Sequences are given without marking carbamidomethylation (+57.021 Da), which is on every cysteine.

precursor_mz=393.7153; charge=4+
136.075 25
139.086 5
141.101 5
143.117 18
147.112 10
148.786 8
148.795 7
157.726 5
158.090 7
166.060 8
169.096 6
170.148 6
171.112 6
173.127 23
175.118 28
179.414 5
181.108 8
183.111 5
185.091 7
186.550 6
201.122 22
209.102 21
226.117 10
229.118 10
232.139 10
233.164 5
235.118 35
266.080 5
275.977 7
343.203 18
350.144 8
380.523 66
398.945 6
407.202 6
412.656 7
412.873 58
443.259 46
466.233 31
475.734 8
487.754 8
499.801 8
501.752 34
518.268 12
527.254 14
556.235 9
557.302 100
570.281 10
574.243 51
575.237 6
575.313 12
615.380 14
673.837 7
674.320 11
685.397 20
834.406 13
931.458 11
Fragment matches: 175.12 -> y_1 +R; 557.30 -> y_5; 685.40 -> y_6 +K; 343.20 -> y_6++; 443.26 -> y_8++ +SI; 499.80 -> y_9++ +I; 574.24 -> b_5; 158.09 -> y_1-NH3; 226.12 -> b_2-NH3; 556.24 -> b_5-H2O
Top hit: NKDTDISIKPEGVR
Assignment confidence: probable
Elemental formula: C66H114N20O24
Monoisotopic mass: 1570.8315 Da
Matched intensity: 32%
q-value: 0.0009
Source protein: Reticulon-1 (RTN1, Q16799)
Location: 224-237
Taxon: Homo sapiens

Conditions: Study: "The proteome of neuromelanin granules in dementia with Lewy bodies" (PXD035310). The sample comes from Homo sapiens. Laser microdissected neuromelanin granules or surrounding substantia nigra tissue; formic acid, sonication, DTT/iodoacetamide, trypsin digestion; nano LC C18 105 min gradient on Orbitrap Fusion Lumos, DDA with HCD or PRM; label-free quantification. The sample was digested using trypsin. Precursors were fragmented using HCD; instrument: Orbitrap Fusion Lumos.